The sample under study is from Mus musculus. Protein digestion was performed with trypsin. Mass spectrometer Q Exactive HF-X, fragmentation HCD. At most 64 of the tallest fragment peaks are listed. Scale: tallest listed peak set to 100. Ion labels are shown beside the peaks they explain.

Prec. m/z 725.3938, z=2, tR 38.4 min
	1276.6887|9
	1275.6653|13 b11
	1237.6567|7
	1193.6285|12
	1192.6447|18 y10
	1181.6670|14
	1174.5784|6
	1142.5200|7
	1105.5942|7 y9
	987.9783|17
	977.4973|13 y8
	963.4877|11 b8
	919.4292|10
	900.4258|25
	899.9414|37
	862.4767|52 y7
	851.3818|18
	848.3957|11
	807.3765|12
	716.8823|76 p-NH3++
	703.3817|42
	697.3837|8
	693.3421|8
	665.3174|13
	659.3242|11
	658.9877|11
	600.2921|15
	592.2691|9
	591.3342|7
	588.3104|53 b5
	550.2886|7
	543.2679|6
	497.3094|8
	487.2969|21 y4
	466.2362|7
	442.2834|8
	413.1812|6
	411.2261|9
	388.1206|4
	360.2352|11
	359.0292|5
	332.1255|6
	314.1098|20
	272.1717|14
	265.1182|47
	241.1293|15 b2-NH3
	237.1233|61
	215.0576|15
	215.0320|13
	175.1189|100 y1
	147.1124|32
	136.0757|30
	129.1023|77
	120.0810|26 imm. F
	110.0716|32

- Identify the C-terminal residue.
  Arginine [R].

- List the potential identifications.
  {"TRSKDVFEQLAR": 0.99}

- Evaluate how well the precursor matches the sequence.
  theoretical_mz=725.3941; error=-0.4 ppm.